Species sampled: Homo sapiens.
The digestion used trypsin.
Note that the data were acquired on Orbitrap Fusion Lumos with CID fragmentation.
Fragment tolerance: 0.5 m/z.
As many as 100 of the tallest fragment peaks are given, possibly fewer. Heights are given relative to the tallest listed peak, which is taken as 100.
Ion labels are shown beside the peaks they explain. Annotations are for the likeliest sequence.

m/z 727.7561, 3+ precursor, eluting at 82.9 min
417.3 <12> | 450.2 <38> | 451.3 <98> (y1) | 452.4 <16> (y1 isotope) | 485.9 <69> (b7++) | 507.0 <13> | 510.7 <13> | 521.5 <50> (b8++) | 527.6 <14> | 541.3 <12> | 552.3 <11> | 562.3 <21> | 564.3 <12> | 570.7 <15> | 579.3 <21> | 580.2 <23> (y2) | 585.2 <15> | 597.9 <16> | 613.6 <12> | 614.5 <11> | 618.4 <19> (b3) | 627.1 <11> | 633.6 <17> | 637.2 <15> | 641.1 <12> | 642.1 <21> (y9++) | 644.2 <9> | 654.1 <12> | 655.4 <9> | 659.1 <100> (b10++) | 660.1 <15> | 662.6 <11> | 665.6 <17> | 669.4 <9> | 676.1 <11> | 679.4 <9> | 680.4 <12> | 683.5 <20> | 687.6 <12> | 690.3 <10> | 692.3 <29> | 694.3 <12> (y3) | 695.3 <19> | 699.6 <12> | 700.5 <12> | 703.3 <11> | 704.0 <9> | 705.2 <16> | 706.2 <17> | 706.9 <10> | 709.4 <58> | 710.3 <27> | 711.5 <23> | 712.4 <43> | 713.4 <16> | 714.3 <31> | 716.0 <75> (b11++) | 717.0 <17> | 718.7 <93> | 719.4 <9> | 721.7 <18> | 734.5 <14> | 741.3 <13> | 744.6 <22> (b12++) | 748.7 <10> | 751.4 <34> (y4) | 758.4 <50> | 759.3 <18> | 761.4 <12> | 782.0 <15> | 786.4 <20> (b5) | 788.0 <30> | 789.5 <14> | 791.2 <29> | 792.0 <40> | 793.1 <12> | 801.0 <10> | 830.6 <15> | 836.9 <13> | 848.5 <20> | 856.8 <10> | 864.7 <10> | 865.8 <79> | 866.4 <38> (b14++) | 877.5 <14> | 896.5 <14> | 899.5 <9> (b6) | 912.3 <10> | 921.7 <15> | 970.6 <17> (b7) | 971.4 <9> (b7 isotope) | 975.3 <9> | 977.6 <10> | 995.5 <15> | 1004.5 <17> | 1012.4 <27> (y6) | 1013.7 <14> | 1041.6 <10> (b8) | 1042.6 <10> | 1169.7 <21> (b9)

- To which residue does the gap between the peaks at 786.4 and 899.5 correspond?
  Difference 113.1, in line with leucine or isoleucine (L/I) (residue mass 113.1).

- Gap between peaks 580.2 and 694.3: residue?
  Observed 114.1, residue mass 114.0, matched to asparagine (N).

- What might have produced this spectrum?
  [+304.2071]-VTIPALAAQFNGNEK[+304.2071] (99%)

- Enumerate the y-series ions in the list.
  y1, y2, y3, y4, y6 and y9.